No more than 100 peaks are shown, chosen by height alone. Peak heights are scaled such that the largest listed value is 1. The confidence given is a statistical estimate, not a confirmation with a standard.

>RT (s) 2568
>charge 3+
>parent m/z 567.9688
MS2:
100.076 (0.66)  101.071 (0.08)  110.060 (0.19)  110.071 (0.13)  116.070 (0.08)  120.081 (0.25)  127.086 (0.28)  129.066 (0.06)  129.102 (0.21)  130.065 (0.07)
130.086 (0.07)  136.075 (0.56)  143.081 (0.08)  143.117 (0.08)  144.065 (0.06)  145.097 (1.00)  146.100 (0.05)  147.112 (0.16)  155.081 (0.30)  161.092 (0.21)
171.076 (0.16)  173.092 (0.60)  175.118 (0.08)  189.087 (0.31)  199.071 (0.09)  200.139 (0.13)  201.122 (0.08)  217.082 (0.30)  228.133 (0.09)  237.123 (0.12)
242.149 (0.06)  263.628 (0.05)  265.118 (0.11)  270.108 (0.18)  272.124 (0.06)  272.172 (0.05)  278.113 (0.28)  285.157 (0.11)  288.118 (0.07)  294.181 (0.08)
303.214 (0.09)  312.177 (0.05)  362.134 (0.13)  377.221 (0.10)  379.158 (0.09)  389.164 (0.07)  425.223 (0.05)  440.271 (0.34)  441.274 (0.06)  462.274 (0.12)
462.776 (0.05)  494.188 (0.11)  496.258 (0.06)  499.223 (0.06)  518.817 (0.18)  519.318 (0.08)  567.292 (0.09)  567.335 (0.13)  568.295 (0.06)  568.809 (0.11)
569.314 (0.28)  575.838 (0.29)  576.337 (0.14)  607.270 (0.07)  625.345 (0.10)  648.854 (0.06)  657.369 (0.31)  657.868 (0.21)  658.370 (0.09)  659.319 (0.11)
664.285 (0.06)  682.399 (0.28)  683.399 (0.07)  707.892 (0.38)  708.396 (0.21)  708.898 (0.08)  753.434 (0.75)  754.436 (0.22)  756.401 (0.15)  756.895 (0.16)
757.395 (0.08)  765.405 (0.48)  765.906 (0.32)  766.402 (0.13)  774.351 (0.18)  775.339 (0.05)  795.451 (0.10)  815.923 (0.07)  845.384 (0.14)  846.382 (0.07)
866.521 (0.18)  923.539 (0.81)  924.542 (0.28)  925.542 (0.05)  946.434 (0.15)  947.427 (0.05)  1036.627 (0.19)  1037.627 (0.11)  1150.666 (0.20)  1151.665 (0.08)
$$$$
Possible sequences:
#1 ATDTYNLGIALEHRK 99%
Mods: none | Chemical formula: C74H120N22O24 | Monoisotopic mass: 1700.8846 Da | Precursor error: -0.0 ppm | Intensity explained: 73% | Backbone bonds with an ion: 14 of 14 | Protein match: EF-hand calcium-binding domain-containing protein 3 (EFCAB3, Q8N7B9) | Stretches of unproven order: none
Ions assigned:
147.112	y1+
303.214	y2+
440.271	y3+
285.157	y4++
682.399	y5+
753.434	y6+
377.221	y6++
866.521	y7+
923.539	y8+
462.274	y8++
1036.627	y9+
518.817	y9++
1150.666	y10+
575.838	y10++
657.369	y11++
707.892	y12++
765.405	y13++
815.923	y14++
173.092	b2+
288.118	b3+
389.164	b4+
129.102	y1-H2O+
130.086	y1-NH3+
648.854	y11-NH3++
756.401	y13-H2O++
756.895	y13-NH3++
155.081	b2-H2O+
270.108	b3-H2O+
145.097	a2+
189.087	int(TD-CO)
199.071	int(TD-H2O)
200.139	int(NL-CO)
217.082	int(TD)
228.133	int(NL)
237.123	int(TY-CO)
242.149	int(GIA)
265.118	int(TY)
278.113	int(YN)
379.158	int(TYN)
494.188	int(DTYN)
110.071	immonium H
136.075	immonium Y
146.100	a2+ iso1
441.274	y3+ iso1
462.776	y8++ iso1
519.318	y9++ iso1
576.337	y10++ iso1
657.868	y11++ iso1
658.370	y11++ iso2
683.399	y5+ iso1
708.396	y12++ iso1
708.898	y12++ iso2
754.436	y6+ iso1
757.395	y13-NH3++ iso1
765.906	y13++ iso1
766.402	y13++ iso2
924.542	y8+ iso1
925.542	y8+ iso2
1037.627	y9+ iso1
1151.665	y10+ iso1

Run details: Species sampled: Homo sapiens. The sample: material: ejaculated spermatozoa. Digestion was done with trypsin. For these spectra the fragmentation method was HCD.